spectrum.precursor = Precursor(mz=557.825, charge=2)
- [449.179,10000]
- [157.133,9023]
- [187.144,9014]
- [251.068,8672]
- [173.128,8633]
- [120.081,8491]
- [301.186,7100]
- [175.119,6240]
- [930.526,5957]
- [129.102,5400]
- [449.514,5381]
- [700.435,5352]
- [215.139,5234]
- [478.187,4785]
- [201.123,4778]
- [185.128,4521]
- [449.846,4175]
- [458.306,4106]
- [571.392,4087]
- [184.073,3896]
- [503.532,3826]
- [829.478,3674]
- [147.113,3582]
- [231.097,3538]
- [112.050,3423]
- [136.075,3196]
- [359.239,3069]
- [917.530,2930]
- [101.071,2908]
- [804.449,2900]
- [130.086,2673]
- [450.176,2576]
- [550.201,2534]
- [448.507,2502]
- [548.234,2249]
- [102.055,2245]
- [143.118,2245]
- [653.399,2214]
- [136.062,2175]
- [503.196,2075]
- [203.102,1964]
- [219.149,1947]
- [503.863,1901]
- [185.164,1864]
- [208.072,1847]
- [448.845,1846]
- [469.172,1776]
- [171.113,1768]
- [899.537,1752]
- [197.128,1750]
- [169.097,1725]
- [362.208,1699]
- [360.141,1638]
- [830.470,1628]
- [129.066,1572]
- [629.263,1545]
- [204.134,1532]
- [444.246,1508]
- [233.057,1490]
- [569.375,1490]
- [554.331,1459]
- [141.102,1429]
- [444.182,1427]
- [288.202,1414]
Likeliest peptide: ALTEELVAIR
Confidence in the match: firm
Runners-up: none
Elemental formula: C49H87N13O16 | Calculated mass: 1113.6394 Da | Matched intensity: 23%
What each peak is:
  157.133 a2
  175.119 y1
  930.526 y8
  700.435 y6
  185.128 b2
  458.306 y4
  571.392 y5
  829.478 y7
  359.239 y3
  102.055 imm E
  360.141 int. TEE
  288.202 y2

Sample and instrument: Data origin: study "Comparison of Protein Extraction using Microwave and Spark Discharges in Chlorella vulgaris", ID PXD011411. This sample is of Chlorella vulgaris origin. Sample details: material: whole cells; treatment: spark discharge; extract: pellet; time: directly processed. The protein sample was treated with trypsin for digestion. Setup: Q Exactive, HCD.